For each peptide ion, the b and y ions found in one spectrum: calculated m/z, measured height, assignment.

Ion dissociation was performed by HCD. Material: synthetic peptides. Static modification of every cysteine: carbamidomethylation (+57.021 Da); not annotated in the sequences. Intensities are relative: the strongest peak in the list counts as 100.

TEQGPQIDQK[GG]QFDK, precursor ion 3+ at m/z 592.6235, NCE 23
147.11 4 y1+
231.10 59 b2+
262.14 5 y2+
359.16 11 b3+
390.21 2 y5++
409.21 6 y3+
416.18 4 b4+
454.24 6 y6++
511.75 11 y7++
537.27 8 y4+
568.29 7 y8++
620.30 1 b10++
632.32 1 y9++
641.29 7 b6+
680.85 27 y10++
684.33 1 b11++
709.36 86 y11++
754.37 3 b7+
773.39 100 y12++
779.40 7 y5+
815.38 2 b13++
837.91 7 y13++
869.40 2 b8+
907.46 7 y6+
1022.49 13 y7+
1135.57 4 y8+

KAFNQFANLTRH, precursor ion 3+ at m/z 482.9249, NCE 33
156.08 93 y1+
200.14 16 b2+
207.12 4 y3++
231.13 4 b4++
263.66 9 y4++
295.16 13 b5++
312.18 14 y2+
320.68 9 y5++
347.21 10 b3+
356.20 7 y6++
368.69 3 b6++
413.23 68 y3+
429.73 3 y7++
461.25 14 b4+
526.31 41 y4+
550.78 5 y9++
589.31 64 b5+
624.32 8 y10++
640.35 100 y5+
646.35 2 b11++
659.84 3 y11++
711.39 68 y6+
736.38 23 b6+
807.41 7 b7+
858.46 21 y7+
921.46 6 b8+
986.52 2 y8+

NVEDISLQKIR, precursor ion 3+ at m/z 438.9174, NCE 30
175.12 31 y1+
208.65 3 y3++
214.12 20 b2+
272.68 3 y4++
288.20 27 y2+
329.22 14 y5++
343.16 3 b3+
372.74 59 y6++
416.30 52 y3+
429.28 41 y7++
486.80 44 y8++
544.36 65 y4+
551.32 62 y9++
600.85 6 y10++
657.44 41 y5+
744.47 100 y6+
857.56 14 y7+
972.58 10 y8+

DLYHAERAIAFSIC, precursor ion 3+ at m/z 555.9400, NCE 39
179.05 100 y1+
229.12 7 b2+
292.13 4 y2+
443.21 11 b7++
478.73 24 b8++
529.24 4 b4+
535.27 14 b9++
570.79 22 b10++
600.28 2 b5+
644.33 2 b11++
687.84 1 b12++
885.42 2 b7+
956.46 4 b8+
1069.54 2 b9+
1140.58 6 b10+
1287.65 1 b11+
1374.68 2 b12+

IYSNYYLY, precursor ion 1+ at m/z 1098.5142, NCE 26
277.15 14 b2+
295.17 7 y2+
364.19 19 b3+
458.23 7 y3+
478.23 41 b4+
641.29 100 b5+
804.36 48 b6+
917.44 33 b7+

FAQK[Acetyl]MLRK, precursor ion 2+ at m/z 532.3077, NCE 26
147.11 91 y1+
219.11 33 b2+
303.21 15 y2+
347.17 13 b3+
416.30 14 y3+
423.25 67 y6++
458.77 100 y7++
547.34 37 y4+
717.44 56 y5+
845.50 59 y6+
917.50 61 b7+

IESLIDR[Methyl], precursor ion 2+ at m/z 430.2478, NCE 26
189.13 15 y1+
243.13 30 b2+
304.16 6 y2+
330.17 5 b3+
417.25 14 y3+
530.33 8 y4+
617.36 100 y5+
746.40 31 y6+